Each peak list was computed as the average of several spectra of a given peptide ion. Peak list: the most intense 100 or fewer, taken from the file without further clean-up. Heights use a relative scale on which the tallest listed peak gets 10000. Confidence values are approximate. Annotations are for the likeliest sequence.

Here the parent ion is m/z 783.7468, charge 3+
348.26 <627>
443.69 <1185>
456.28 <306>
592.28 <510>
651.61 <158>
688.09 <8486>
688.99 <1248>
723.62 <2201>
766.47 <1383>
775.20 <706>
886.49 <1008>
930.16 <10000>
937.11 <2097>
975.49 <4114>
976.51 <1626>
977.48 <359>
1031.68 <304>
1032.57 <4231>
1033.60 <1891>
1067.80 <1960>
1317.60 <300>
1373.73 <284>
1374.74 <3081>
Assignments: 348.26 (y2 +GK[iTRAQ4plex]); 592.28 (y4 +DE); 1032.57 (y7 +PAK[iTRAQ4plex]); 1374.74 (y11); 688.09 (y11(2+)); 723.62 (y12(2+) +A); 930.16 (y17(2+)); 1067.80 (y20(2+) +TSS); 975.49 (b10); 1317.60 (b14); 937.11 (b18(2+)); 886.49 (b9-18); 976.51 (b10 iso1); 1033.60 (y7 iso1)
Peptide: [iTRAQ4plex]-ATSSPASSAAPSSAPAK[iTRAQ4plex]DEGK[iTRAQ4plex]
Confidence in the match: 90%
Elemental formula: C90[13C]9H165N26[15N]3O36 | Calculated monoisotopic mass: 2348.2185 Da | Share of listed intensity explained: 88% | Cleavages seen: 8 of 20 | Order not shown by the fragments: T2-S4, P5-A9, P11-A14, P15-K17, G20-K21

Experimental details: This one is from Arabidopsis thaliana. Note that fragmentation was by CID. Fragment tolerance: 0.5 m/z.